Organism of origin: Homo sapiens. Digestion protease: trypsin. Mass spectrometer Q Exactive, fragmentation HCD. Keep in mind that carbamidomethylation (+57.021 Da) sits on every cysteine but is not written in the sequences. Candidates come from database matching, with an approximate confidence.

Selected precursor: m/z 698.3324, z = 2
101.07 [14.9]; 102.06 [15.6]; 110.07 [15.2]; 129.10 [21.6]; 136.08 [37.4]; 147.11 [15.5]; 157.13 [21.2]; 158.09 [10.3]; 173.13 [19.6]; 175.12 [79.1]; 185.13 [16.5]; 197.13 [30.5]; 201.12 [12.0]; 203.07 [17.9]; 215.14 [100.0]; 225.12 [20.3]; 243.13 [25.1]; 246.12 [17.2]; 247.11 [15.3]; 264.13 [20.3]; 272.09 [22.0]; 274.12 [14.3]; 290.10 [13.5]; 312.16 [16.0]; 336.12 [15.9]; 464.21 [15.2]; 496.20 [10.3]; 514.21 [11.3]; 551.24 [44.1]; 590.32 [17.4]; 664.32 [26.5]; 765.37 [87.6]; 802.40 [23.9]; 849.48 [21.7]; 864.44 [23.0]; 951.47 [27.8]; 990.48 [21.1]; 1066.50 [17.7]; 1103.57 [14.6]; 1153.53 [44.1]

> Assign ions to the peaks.
175.12 = y1 | 464.21 = y4 | 551.24 = y5 | 664.32 = y6 | 765.37 = y7 | 864.44 = y8 | 951.47 = y9 | 1066.50 = y10 | 1153.53 = y11 | 243.13 = b2 | 158.09 = y1-NH3 | 225.12 = b2-H2O | 312.16 = b3-H2O | 514.21 = b5-H2O | 102.06 = a1 | 215.14 = a2 | 173.13 = internal-LS-CO | 201.12 = internal-LS | 203.07 = internal-SD | 272.09 = internal-SDS-H2O | 290.10 = internal-SDS

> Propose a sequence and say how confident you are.
ELSDSVTLSSSDR
Reliability: 99%

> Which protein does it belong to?
Nuclear pore complex protein Nup155 (NUP155, O75694), residues 1228 to 1240.

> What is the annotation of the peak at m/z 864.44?
m/z 864.44 is due to y8, that is, the last 8 residues (VTLSSSDR), charge 1+.

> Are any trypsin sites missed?
None present.

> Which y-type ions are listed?
y1, y4, y5, y6, y7, y8, y9, y10 and y11.